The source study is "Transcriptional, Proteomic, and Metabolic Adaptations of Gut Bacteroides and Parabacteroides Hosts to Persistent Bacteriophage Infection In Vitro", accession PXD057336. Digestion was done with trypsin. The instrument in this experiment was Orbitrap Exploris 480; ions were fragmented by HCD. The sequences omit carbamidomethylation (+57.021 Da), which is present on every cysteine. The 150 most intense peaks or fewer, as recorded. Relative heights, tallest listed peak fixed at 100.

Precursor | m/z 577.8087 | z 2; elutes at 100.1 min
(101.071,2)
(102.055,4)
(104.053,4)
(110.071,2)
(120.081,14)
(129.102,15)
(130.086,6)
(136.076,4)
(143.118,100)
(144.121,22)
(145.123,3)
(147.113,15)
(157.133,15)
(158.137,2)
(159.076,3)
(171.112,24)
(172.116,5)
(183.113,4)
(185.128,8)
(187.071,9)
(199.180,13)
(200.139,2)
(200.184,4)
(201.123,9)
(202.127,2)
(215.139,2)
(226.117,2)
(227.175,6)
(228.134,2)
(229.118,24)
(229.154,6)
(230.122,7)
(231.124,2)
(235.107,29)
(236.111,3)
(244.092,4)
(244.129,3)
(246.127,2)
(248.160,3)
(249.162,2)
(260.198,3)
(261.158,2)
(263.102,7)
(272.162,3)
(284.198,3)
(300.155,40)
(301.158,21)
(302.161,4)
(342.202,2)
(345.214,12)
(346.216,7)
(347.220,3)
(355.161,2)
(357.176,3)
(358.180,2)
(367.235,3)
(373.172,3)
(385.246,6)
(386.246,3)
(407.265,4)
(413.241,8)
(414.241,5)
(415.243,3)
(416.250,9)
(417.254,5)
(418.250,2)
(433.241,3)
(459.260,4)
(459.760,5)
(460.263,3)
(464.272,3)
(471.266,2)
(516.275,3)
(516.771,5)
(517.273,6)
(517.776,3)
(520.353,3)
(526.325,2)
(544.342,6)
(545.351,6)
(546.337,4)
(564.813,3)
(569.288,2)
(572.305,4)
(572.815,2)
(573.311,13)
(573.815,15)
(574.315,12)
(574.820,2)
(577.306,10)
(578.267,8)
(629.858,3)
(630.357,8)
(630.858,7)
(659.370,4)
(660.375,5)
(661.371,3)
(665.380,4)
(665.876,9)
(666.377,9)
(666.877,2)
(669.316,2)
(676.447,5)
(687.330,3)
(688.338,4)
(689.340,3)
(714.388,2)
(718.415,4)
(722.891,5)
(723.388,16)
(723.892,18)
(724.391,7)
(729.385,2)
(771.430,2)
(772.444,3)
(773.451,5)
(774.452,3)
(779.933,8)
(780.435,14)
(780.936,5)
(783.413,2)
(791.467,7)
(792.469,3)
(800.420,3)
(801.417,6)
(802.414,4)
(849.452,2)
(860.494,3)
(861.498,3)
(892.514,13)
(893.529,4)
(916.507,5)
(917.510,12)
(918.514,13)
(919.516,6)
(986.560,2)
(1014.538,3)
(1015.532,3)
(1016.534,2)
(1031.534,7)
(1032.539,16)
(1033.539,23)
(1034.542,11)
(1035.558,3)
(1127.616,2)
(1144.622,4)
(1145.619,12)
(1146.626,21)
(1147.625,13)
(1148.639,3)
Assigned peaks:
147.113  y1
260.198  y2
407.265  y3
520.353  y4
676.447  y6
791.467  y7
892.514  y8
263.102  b2
129.102  y1-H2O
130.086  y1-NH3
773.451  y7-H2O
235.107  a2
569.288  p-NH3 2+
120.081  Imm-F
236.111  a2 M+1
774.452  y7-H2O M+1
792.469  y7 M+1
Peptide call: DFTDGVIFLK (fairly confident, 90%)
Modified residues: none
Molecular formula: C55H83N11O16
Calculated mass: 1153.6019 Da
Precursor mass error: +0.8 ppm
Intensity explained: 13%
Neutral mass: 1153.603 Da
Stretches of unproven order: D1-F2, G5-V6
Looks chimeric with: GIIDAILDGSIDKAPTK (3+), giving b2 171.112, y2 248.160, b3 284.198, y3 345.214, y4 416.250, y5 544.342, y6 659.370, y9 916.507, y10 1031.534, y11 1144.622